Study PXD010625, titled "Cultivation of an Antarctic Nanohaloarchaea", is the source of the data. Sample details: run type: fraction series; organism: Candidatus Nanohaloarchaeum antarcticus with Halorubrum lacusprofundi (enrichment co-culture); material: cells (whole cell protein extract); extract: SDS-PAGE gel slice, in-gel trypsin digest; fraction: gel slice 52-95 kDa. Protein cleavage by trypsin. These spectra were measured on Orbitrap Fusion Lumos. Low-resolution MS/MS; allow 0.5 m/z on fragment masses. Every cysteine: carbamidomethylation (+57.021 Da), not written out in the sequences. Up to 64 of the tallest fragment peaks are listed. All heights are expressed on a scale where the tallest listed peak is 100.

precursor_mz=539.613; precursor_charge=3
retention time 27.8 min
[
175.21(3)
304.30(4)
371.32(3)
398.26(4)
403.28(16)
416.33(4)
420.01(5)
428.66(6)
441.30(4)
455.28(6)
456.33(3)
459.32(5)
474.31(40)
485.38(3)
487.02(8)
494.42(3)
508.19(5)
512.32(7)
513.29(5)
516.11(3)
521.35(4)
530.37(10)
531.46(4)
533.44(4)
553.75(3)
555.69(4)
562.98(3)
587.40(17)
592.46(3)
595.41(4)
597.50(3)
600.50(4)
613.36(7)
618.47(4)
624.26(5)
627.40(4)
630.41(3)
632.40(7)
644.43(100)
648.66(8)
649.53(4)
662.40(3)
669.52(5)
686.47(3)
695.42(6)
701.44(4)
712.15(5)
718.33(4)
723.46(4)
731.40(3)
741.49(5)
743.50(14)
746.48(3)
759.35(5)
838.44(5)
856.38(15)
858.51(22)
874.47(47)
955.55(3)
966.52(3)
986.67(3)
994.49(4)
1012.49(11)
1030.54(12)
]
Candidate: VGTSAGGTQDVGLAVER
Assignment confidence: 0.99
Molecular formula: C66H113N21O26
Calculated mass: 1615.8166 Da
Bond coverage: 11 of 16
Neutral mass: 1615.817 Da
Assigned peaks:
[
175.21(3) <y1>
304.30(4) <y2>
371.32(3) <unassigned>
398.26(4) <b5-18>
403.28(16) <y3>
416.33(4) <b5>
420.01(5) <unassigned>
428.66(6) <unassigned>
441.30(4) <unassigned>
455.28(6) <b6-18>
456.33(3) <unassigned>
459.32(5) <unassigned>
474.31(40) <y4>
485.38(3) <unassigned>
487.02(8) <unassigned>
494.42(3) <unassigned>
508.19(5) <unassigned>
512.32(7) <b7-18>
513.29(5) <unassigned>
516.11(3) <unassigned>
521.35(4) <unassigned>
530.37(10) <b7>
531.46(4) <b7 13C>
533.44(4) <unassigned>
553.75(3) <unassigned>
555.69(4) <unassigned>
562.98(3) <unassigned>
587.40(17) <y5>
592.46(3) <unassigned>
595.41(4) <unassigned>
597.50(3) <unassigned>
600.50(4) <unassigned>
613.36(7) <b8-18>
618.47(4) <unassigned>
624.26(5) <unassigned>
627.40(4) <y6-17>
630.41(3) <unassigned>
632.40(7) <unassigned>
644.43(100) <y6>
648.66(8) <unassigned>
649.53(4) <unassigned>
662.40(3) <unassigned>
669.52(5) <unassigned>
686.47(3) <unassigned>
695.42(6) <unassigned>
701.44(4) <unassigned>
712.15(5) <unassigned>
718.33(4) <unassigned>
723.46(4) <unassigned>
731.40(3) <unassigned>
741.49(5) <unassigned>
743.50(14) <y7>
746.48(3) <unassigned>
759.35(5) <unassigned>
838.44(5) <unassigned>
856.38(15) <b10-18>
858.51(22) <y8>
874.47(47) <b10>
955.55(3) <unassigned>
966.52(3) <unassigned>
986.67(3) <y9>
994.49(4) <unassigned>
1012.49(11) <b12-18>
1030.54(12) <b12>
]